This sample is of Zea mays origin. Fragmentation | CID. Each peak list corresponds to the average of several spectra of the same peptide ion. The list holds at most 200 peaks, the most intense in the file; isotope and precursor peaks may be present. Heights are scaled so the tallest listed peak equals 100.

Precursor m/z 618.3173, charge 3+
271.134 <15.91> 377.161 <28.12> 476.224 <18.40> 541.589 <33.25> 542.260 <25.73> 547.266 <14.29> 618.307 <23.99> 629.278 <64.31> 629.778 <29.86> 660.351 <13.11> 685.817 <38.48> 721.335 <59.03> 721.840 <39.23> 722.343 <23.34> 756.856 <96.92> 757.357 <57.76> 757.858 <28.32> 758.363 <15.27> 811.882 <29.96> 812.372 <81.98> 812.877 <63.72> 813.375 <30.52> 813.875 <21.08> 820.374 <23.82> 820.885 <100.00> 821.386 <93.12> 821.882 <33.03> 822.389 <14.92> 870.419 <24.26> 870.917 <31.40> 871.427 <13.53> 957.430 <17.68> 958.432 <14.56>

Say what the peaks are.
{"377.16": "y3", "476.22": "y4", "547.27": "y5", "660.35": "y6", "820.37": "y7", "957.43": "y8", "629.28": "y11(2+)", "685.82": "y12(2+)", "721.34": "y13(2+)", "756.86": "y14(2+)", "820.89": "y15(2+)", "870.42": "y16(2+)", "811.88": "y15-H2O(2+)", "812.37": "y15-NH3(2+)", "618.31": "precursor(3+)", "271.13": "internal QAA", "629.78": "y11(2+) isotope", "721.84": "y13(2+) isotope", "722.34": "y13(2+) 2nd isotope", "757.36": "y14(2+) isotope", "757.86": "y14(2+) 2nd isotope", "758.36": "y14(2+) 3rd isotope", "812.88": "y15-NH3(2+) isotope", "813.38": "y15-NH3(2+) 2nd isotope", "813.88": "y15-NH3(2+) 3rd isotope", "821.39": "y15(2+) isotope", "821.88": "y15(2+) 2nd isotope", "822.39": "y15(2+) 3rd isotope", "870.92": "y16(2+) isotope", "871.43": "y16(2+) 2nd isotope", "958.43": "y8 isotope"}

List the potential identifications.
IVQAAIGGWHC[+57.0215]LAVDDK
Probability correct: 99%

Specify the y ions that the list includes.
y3, y4, y5, y6, y7, y8, y11, y12, y13, y14, y15 and y16.

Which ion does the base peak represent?
For m/z 820.885, the assignment is y15(2+): the last 15 residues (QAAIGGWHCLAVDDK), charge 2+.

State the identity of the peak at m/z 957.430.
m/z 957.430 represents y8, namely the last 8 residues (HCLAVDDK), charge 1+.